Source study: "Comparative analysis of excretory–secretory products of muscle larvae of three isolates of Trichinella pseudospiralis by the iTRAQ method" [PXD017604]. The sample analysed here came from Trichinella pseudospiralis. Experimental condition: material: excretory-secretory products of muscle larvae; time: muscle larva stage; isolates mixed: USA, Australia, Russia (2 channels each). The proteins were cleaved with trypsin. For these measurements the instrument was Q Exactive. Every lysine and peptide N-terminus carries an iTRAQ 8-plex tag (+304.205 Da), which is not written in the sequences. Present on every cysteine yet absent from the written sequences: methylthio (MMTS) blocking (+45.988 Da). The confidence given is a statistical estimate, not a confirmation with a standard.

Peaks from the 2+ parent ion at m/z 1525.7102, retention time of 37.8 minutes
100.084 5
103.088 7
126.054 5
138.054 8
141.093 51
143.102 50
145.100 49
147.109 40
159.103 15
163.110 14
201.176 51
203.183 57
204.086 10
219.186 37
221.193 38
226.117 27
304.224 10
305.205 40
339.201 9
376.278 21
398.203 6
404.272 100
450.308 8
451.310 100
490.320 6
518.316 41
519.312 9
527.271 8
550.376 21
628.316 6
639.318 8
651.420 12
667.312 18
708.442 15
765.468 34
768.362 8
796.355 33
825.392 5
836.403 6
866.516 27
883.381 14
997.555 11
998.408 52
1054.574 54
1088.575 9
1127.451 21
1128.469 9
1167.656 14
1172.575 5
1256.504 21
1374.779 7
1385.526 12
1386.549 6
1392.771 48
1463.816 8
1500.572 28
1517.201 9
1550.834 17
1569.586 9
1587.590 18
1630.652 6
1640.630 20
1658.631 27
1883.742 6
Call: VNCESDEEEDSAPQIGMTGGTVK (0.99)
Matched intensity: 60%
Bond coverage: 21 of 22
Annotated peaks:
226.117  PQ internal
339.201  PQI internal
376.278  a1+
404.272  b1+
451.310  y1+
490.320  a2+
518.316  b2+
550.376  y2+
639.318  a3+
651.420  y3+
667.312  b3+
708.442  y4+
765.468  y5+
768.362  a4+
796.355  b4+
866.516  y6+
883.381  b5+
997.555  y7+
998.408  b6+
1054.574  y8+
1127.451  b7+
1167.656  y9+
1256.504  b8+
1374.779  y11-H2O+
1385.526  b9+
1392.771  y11+
1463.816  y12+
1500.572  b10+
1517.201  parent-NH3++
1550.834  y13+
1569.586  b11-H2O+
1587.590  b11+
1640.630  b12-H2O+
1658.631  b12+
1883.742  b14+